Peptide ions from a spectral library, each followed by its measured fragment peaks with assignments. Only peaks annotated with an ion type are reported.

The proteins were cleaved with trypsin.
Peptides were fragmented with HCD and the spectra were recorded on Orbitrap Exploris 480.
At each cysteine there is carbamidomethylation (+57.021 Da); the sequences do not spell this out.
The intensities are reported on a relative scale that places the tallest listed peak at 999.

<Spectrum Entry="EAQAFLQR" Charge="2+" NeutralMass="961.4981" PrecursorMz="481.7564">
<x>120.081 158.093 172.108 173.092 175.119 183.077 191.118 200.103 201.087 219.113 242.150 282.169 286.151 303.177 311.135 329.146 382.169 399.234 416.262 546.307 563.330 617.343 634.367 745.399 762.425 833.467</x>
<i>183 24 43 336 309 348 30 238 72 34 33 34 128 326 658 80 145 72 508 47 725 28 999 234 327 53</i>
<assignment>"imm. F" "y1-NH3" "AQ-CO internal" "a2" "y1" "b2-H2O" "AF-CO internal" "AQ internal" "b2" "AF internal" "LQ internal" "y4++" "y2-NH3" "y2" "b3-H2O" "b3" "b4-H2O" "y3-NH3" "y3" "y4-NH3" "y4" "y5-NH3" "y5" "y6-NH3" "y6" "y7"</assignment>
</Spectrum>
Posterior probability: 99%

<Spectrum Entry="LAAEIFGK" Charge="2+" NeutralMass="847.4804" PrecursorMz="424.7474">
<x>120.081 129.102 130.086 143.082 147.113 157.134 185.128 201.087 204.134 272.124 314.170 351.203 385.207 464.287 593.331 664.367 735.401</x>
<i>999 231 133 104 256 752 408 232 390 211 186 609 114 270 128 535 461</i>
<assignment>"imm. F" "y1-H2O" "y1-NH3" "AA internal" "y1" "a2" "b2" "AE internal" "y2" "AAE internal" "AEI internal" "y3" "b4" "y4" "y5" "y6" "y7"</assignment>
</Spectrum>
Posterior probability: 99%

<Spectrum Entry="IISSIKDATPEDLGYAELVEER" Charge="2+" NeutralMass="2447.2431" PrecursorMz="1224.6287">
<x>175.119 199.180 227.175 270.144 304.161 314.207 383.229 401.239 433.203 486.328 496.313 514.326 532.273 645.356 739.437 757.449 774.397 828.482 845.435 911.519 929.529 967.970 1065.519 1111.551 1178.604 1215.623 1270.651 1293.630 1519.727 1620.777 1691.818 1806.838 1934.932</x>
<i>102 144 184 79 118 56 303 147 74 61 109 43 55 84 52 146 42 153 69 79 193 107 128 71 260 86 46 82 999 260 221 295 158</i>
<assignment>"y1" "a2" "b2" "ATP internal" "y2" "b3" "b4-H2O" "b4" "y3" "a5" "b5-H2O" "b5" "y4" "y5" "b7-H2O" "b7" "y6" "b8" "y7" "b9-H2O" "b9" "y17++" "y9" "y20++" "y10" "precursor-H2O++" "b12" "y11" "y13" "y14" "y15" "y16" "y17"</assignment>
</Spectrum>
Posterior probability: 99%